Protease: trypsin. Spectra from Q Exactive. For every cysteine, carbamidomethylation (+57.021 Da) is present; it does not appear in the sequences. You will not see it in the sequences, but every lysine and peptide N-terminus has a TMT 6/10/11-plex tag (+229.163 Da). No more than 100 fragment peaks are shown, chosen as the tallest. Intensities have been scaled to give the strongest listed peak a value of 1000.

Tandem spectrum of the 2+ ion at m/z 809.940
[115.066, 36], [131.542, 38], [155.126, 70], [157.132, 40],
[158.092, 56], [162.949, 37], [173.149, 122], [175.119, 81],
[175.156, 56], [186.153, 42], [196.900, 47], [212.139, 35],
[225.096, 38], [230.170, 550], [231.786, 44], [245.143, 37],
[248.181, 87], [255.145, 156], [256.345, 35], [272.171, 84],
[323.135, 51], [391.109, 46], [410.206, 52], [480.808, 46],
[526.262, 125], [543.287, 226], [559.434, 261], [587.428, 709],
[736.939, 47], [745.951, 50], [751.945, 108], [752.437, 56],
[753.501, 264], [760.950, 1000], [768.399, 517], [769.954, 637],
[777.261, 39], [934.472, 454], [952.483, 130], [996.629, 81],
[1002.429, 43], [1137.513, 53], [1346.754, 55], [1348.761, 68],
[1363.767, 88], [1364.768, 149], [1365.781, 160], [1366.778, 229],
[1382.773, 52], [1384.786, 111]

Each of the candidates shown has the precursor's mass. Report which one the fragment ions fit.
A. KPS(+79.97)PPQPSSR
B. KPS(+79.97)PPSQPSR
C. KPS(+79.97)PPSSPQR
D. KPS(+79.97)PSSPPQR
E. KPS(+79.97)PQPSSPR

E, sequence KPS(+79.97)PQPSSPR. The matched b and y ions number 3 for A, 3 for B, 3 for C, 3 for D and 5 for E.

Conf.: 0.99
Peak annotations:
y1+	175.119
y2+	272.171
y5+	543.287
y7+	768.399
b1+	587.428
y1-NH3+	158.092
y2-NH3+	255.145
y5-NH3+	526.262
y9-H3PO4+	934.472
b3-H3PO4+	753.501
a1+	559.434
p-H3PO4++	760.950
internal-PQPS	410.206
cleaved tag	230.170